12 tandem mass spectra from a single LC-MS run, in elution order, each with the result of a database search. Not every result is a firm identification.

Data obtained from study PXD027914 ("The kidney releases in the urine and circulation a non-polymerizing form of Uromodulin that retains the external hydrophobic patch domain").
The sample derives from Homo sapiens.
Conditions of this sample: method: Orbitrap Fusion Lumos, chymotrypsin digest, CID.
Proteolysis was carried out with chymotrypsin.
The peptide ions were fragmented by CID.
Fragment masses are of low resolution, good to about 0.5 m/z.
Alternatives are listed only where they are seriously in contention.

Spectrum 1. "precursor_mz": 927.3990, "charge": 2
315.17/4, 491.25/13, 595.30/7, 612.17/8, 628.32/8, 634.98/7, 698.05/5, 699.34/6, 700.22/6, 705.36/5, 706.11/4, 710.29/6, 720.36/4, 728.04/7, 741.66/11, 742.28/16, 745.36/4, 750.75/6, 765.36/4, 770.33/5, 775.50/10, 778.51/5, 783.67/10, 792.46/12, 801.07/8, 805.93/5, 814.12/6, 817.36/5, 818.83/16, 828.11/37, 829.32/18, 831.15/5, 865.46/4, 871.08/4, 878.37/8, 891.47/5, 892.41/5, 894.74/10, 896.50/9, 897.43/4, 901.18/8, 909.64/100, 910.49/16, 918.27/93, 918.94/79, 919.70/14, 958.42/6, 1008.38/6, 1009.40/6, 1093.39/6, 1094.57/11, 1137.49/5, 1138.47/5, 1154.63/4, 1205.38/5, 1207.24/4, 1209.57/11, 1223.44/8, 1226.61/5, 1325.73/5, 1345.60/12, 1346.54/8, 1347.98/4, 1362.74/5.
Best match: QWVSEEHEEAHHTAY via the M+1 peak
Assignment confidence: 99%
Formula: C81H109N23O28; Protein match: Alpha-2-macroglobulin (A2M, P01023)
Ions assigned: 315.17 b2, 491.25 y4, 612.17 b5-H2O or y10^2, 628.32 y5, 699.34 y6, 720.36 y12^2, 742.28 b6-NH3, 801.07 b13^2, 828.11 y7, 878.37 b7-H2O, 896.50 b7, 897.43 b7+i, 918.27 prec-H2O^2, 1008.38 b8-NH3, 1094.57 y9, 1137.49 b9-NH3, 1154.63 b9, 1205.38 y10-H2O, 1223.44 y10, 1345.60 b11-NH3, 1346.54 b11-NH3+i, 1362.74 b11

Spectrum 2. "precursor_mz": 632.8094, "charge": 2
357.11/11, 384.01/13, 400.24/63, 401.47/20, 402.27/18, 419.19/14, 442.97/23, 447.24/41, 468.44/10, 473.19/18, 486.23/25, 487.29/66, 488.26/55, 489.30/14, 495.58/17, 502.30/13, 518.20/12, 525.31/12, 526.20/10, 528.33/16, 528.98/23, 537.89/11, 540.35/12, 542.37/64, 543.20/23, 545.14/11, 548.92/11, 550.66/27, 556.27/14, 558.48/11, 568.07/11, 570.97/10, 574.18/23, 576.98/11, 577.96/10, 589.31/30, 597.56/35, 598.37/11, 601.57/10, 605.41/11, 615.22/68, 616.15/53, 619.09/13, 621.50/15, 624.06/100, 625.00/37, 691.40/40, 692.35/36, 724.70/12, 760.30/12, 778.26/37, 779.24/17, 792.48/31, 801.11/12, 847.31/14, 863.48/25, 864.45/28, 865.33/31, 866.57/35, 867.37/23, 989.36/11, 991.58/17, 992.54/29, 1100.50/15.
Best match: IC(+57.02)QATGFSPRQ
Assignment confidence: 99%
Formula: C53H85N17O17S
Ions assigned: 400.24 y3, 473.19 b4, 487.29 y4, 556.27 b5-H2O, 624.06 prec-H2O^2, 691.40 y6, 760.30 b7-H2O, 778.26 b7, 779.24 b7+i, 792.48 y7, 847.31 b8-H2O, 863.48 y8, 865.33 b8, 991.58 y9, 1100.50 b10-H2O

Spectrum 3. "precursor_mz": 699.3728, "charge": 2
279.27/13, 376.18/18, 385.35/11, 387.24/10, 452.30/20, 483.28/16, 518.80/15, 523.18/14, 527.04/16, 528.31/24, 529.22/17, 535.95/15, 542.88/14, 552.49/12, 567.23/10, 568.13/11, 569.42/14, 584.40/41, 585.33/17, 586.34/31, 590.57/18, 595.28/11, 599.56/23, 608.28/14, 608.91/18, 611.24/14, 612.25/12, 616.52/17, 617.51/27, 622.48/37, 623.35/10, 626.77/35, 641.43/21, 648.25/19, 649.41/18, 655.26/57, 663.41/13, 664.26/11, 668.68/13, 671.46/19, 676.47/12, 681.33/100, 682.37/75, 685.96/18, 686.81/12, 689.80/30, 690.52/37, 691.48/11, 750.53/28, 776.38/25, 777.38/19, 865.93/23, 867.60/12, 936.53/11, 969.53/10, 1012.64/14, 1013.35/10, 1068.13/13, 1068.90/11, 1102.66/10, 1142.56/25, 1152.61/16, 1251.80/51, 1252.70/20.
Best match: RVPVAVQGEDTVQ
Assignment confidence: 99%
Formula: C59H100N18O21; Protein match: Complement C3 (C3, P01024)
Ions assigned: 452.30 b4, 622.48 b6, 623.35 b6+i, 648.25 y6, 690.52 prec-H2O^2, 750.53 b7, 776.38 y7, 936.53 b9, 1142.56 y11, 1152.61 b11, 1251.80 b12, 1252.70 b12+i

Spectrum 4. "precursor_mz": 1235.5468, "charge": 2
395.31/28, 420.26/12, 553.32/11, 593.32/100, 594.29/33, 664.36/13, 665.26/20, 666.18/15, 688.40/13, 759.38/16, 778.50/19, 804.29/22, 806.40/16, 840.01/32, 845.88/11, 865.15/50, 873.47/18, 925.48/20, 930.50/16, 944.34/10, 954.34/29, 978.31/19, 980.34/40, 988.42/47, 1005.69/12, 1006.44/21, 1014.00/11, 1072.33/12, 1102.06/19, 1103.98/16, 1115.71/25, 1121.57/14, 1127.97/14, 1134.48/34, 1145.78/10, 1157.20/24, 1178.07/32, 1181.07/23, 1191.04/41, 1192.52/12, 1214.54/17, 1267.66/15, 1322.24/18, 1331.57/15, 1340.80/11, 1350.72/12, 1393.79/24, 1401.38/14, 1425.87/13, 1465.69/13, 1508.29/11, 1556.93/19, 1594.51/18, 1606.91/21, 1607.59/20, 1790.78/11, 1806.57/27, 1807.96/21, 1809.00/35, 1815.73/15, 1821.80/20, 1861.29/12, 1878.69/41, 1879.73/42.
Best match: YSC(+57.02)QVTHEGSTVEKTVAPTEC(+57.02)S
Assignment confidence: 45%
Ions assigned: 395.31 y3, 593.32 y5, 594.29 y5+i, 664.36 y6, 988.42 b8-NH3 or b18^2, 1005.69 b8, 1121.57 y10 or a10, 1331.57 b12-H2O, 1465.69 y14, 1606.91 b14

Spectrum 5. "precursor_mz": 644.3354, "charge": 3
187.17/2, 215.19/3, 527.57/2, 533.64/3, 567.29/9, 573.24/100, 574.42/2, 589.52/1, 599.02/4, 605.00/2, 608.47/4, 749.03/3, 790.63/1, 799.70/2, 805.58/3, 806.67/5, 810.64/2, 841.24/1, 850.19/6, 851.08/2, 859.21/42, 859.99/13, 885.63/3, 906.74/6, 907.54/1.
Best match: TLPPSREEMTKNQVSLT
Assignment confidence: 90%
Formula: C81H139N23O29S
Ions assigned: 573.24 y15^3, 806.67 b14^2, 859.21 y15^2

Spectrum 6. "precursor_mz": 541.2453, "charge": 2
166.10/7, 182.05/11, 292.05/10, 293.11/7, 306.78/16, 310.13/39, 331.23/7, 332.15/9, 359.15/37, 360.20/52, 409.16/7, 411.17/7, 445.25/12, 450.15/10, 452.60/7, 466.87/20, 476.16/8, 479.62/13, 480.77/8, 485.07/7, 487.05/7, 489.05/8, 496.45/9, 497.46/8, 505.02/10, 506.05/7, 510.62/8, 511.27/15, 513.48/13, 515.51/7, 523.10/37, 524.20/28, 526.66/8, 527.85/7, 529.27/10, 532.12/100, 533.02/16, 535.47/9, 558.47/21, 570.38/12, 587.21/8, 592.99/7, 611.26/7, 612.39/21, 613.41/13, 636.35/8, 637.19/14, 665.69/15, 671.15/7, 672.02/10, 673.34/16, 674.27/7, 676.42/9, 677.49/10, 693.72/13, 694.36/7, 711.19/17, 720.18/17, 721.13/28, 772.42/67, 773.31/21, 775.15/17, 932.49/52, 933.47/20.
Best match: KGC(+57.02)VLDVC(+57.02)M
Assignment confidence: 99%
Formula: C43H76N12O14S3; Protein match: IgGFc-binding protein (FCGBP, Q9Y6R7)
Ions assigned: 292.05 y2-H2O, 310.13 y2, 409.16 y3, 445.25 b4, 466.87 b8^2, 524.20 y4, 532.12 prec-H2O^2, 558.47 b5, 637.19 y5, 673.34 b6, 674.27 b6+i, 772.42 b7, 773.31 b7+i, 932.49 b8, 933.47 b8+i

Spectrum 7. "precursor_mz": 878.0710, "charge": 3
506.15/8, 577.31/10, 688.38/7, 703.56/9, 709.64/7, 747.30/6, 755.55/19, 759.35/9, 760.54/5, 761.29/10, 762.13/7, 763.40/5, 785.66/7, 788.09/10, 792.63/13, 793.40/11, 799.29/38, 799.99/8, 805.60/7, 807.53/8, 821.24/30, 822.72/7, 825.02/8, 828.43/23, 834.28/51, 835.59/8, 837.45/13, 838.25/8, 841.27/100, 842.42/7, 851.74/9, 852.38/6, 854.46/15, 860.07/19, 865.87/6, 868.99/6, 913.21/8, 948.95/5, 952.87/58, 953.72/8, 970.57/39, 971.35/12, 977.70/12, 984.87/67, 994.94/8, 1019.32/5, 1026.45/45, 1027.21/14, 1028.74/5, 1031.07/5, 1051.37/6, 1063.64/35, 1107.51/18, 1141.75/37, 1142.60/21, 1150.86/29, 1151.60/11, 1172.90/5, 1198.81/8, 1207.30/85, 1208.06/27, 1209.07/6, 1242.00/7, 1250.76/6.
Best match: KFTPTETNKAEQC(+57.02)C(+57.02)EETASSISL via the M+1 peak
Assignment confidence: 80%
Not ruled out: KFTPTETN(+0.98)KAEQC(+57.02)C(+57.02)EETASSISL (5%)
Deamidation and a 13C precursor both add about 1 Da.
Protein match: Complement component C9 (C9, P02748)
Ions assigned (best match): 506.15 y5, 577.31 y6, 688.38 b12^2, 759.35 b13-H2O^2, 805.60 b7, 807.53 y8, 834.28 b22^3, 913.21 b15^2, 977.70 b16^2, 1063.64 b18^2, 1141.75 b20-H2O^2, 1150.86 b20^2, 1207.30 b21^2, 1250.76 b22^2

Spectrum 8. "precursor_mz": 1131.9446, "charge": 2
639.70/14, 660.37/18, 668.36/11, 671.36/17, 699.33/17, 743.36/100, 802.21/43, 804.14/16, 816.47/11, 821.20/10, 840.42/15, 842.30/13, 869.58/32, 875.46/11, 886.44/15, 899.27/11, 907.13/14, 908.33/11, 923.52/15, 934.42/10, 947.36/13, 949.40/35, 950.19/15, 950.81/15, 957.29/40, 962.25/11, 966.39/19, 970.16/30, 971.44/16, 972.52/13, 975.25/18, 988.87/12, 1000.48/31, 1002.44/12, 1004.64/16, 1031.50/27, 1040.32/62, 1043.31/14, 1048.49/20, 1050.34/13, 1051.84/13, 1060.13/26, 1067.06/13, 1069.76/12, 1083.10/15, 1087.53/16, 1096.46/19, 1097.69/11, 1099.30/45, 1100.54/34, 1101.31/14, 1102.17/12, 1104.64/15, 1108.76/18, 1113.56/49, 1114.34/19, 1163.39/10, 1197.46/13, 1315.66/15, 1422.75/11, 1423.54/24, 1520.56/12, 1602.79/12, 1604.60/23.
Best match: C(+57.02)VGM(+15.99)SKYQEDTC(+57.02)YGDAGSAF via the M+1 peak
Assignment confidence: 80%
Ions assigned: 842.30 b7, 947.36 y9, 970.16 b8, 1099.30 b9, 1163.39 y11

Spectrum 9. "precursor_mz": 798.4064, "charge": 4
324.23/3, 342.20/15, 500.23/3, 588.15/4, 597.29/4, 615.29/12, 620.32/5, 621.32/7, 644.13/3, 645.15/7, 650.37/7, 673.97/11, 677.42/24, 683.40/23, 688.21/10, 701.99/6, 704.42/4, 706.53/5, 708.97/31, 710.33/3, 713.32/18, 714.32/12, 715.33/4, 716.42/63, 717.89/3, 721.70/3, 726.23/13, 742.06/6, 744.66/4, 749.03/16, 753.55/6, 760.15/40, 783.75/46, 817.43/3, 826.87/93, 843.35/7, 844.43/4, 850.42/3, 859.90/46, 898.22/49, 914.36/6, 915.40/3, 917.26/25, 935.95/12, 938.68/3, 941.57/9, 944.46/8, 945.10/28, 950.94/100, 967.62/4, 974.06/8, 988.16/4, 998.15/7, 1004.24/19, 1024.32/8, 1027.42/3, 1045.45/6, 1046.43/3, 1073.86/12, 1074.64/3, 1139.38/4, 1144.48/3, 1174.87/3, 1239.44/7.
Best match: TQ(+0.98)KTIDRLAGKPTHVNVSVVMAEVDGTC(+57.02)Y
Assignment confidence: 50%
Not ruled out: TQKTIDRLAGKPTHVNVSVVMAEVDGTC(+57.02)Y via the M+1 peak (15%); TQKTIDRLAGKPTHVN(+0.98)VSVVMAEVDGTC(+57.02)Y (10%)
Ions assigned (best match): 324.23 y2-H2O, 342.20 y2, 500.23 y4, 597.29 y5-H2O, 615.29 y5, 683.40 b19^3, 688.21 b6, 716.42 b20^3, 760.15 b21^3, 783.75 b22^3, 826.87 b23^3, 843.35 y7, 859.90 b24^3, 898.22 b25^3, 914.36 y8, 915.40 y8+i, 917.26 b26^3, 950.94 b27^3, 1004.24 b28^3, 1024.32 b19^2, 1027.42 y9-H2O, 1045.45 y9, 1046.43 y9+i, 1073.86 b20^2, 1139.38 b21^2, 1144.48 y10, 1239.44 b23^2

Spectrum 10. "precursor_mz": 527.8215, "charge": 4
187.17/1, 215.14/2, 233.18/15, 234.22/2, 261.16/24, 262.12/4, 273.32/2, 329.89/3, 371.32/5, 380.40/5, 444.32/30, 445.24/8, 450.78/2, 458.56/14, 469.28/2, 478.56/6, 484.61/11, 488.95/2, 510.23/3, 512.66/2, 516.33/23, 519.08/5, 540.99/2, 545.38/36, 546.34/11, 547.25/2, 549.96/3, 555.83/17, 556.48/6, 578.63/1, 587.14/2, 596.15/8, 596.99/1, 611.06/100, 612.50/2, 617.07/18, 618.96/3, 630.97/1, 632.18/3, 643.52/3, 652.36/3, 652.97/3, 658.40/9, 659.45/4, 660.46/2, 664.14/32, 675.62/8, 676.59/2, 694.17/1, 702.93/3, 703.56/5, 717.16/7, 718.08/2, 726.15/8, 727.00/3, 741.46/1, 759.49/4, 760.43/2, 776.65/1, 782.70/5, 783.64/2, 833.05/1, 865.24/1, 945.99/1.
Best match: IFPPKPKDVLTITLTPKVT
Assignment confidence: 90%
Formula: C101H170N22O26
Ions assigned: 233.18 a2, 261.16 b2, 380.40 y7^2, 444.32 y4, 445.24 y4+i, 484.61 b13^3, 545.38 y5, 546.34 y5+i, 555.83 b15^3, 617.07 y17^3, 618.96 b11^2, 658.40 y6, 659.45 y6+i, 664.14 b18^3, 675.62 b12^2, 726.15 b13^2, 759.49 y7, 760.43 y7+i, 782.70 b14^2

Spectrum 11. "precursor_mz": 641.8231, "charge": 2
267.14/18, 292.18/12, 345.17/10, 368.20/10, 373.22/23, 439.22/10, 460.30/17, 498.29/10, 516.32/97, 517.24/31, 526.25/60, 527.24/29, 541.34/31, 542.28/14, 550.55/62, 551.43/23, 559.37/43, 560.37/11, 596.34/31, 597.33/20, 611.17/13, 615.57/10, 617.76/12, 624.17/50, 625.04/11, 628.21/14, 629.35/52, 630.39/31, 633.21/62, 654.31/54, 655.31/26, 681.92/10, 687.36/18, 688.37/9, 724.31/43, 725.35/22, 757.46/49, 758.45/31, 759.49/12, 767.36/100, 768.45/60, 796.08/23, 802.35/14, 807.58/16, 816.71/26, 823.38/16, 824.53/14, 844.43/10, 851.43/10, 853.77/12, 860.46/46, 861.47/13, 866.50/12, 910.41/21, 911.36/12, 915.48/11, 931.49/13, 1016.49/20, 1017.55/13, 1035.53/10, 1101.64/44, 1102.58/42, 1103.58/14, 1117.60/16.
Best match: C(+57.02)VLSVGAN(+0.98)LTTF
Assignment confidence: 99%
Formula: C56H91N13O19S; Protein match: IgGFc-binding protein (FCGBP, Q9Y6R7)
Ions assigned: 267.14 y2, 345.17 a3, 368.20 y3, 373.22 b3, 460.30 b4, 541.34 b5-H2O, 542.28 b5-H2O+i, 559.37 b5, 560.37 b5+i, 596.34 y5, 633.21 prec-H2O^2, 687.36 b7, 688.37 b7+i, 724.31 y7, 725.35 y7+i, 802.35 b8, 823.38 y8, 910.41 y9, 911.36 y9+i, 915.48 b9, 1016.49 b10, 1017.55 b10+i, 1117.60 b11

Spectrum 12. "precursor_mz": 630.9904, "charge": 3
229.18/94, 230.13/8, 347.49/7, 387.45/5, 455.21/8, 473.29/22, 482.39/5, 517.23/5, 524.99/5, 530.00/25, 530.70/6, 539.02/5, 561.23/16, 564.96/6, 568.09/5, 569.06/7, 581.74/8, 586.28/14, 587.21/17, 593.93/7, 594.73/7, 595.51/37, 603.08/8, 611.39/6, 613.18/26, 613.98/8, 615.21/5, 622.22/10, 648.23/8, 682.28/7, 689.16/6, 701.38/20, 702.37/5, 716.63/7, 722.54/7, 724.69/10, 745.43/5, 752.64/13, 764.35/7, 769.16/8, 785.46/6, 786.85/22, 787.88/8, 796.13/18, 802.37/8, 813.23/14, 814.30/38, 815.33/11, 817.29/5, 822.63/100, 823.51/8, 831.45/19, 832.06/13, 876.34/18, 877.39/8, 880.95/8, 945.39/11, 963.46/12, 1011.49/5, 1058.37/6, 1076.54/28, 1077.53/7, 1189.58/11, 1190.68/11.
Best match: SLAM(+15.99)AASDISLLDAQSAPL via the M+1 peak
Assignment confidence: 99%
Formula: C80H136N20O30S; Protein match: Beta-lactoglobulin (LGB, P02754)
Ions assigned: 229.18 y2, 473.29 b10-H2O^2, 482.39 b10^2, 561.23 b6, 586.28 y6, 595.51 b12^2, 648.23 b7, 701.38 y7, 702.37 y7+i, 752.64 b15^2, 786.85 b16-H2O^2, 796.13 b16^2, 814.30 y8, 815.33 y8+i, 822.63 b17-H2O^2, 831.45 b17^2, 876.34 b9, 877.39 b9+i, 945.39 b10-H2O, 963.46 b10, 1076.54 b11, 1077.53 b11+i, 1189.58 b12